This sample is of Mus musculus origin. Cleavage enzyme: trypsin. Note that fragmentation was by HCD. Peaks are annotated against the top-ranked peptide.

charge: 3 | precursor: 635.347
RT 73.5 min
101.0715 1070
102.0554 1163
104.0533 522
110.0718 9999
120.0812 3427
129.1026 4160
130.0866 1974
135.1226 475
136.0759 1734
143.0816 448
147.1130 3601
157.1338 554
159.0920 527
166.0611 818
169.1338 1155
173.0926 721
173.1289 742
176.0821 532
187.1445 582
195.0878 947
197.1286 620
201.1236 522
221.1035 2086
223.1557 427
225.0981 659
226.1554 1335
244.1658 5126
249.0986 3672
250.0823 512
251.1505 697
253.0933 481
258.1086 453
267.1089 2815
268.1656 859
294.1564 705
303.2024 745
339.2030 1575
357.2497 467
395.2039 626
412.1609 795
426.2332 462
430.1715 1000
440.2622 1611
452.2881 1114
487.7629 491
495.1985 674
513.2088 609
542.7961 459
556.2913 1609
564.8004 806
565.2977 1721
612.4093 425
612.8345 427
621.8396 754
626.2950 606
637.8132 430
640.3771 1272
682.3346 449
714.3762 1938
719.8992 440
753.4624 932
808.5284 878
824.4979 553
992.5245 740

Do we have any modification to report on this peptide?
Nope.

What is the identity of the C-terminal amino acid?
Residue: lysine (K).

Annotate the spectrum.
ion	m/z
a1	102.0554
immonium H	110.0718
y1-H2O	129.1026
y1-NH3	130.0866
immonium Y	136.0759
internal AA	143.0816
y1	147.1130
internal PV-CO	169.1338
internal PV	197.1286
internal HS	225.0981
y2-H2O	226.1554
y2	244.1658
b2-H2O	249.0986
internal DH	253.0933
b2	267.1089
internal PVA	268.1656
internal PVAA	339.2030
y3	357.2497
b3-H2O	412.1609
b3	430.1715
internal PVAAI	452.2881
b4-H2O	513.2088
y6	612.4093
b5-H2O	626.2950
b11-H2O++	637.8132
b12++	682.3346
y8	808.5284

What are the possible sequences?
EHYTLIDHSPVAAILPK
Confidence: 0.99

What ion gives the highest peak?
m/z 110.0718 is labelled immonium H, which refers to the immonium ion of histidine.

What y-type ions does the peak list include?
y1, y2, y3, y6 and y8.

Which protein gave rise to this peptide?
Ectonucleotide pyrophosphatase/phosphodiesterase family member 5 (Enpp5, Q9EQG7), residues 259 to 275.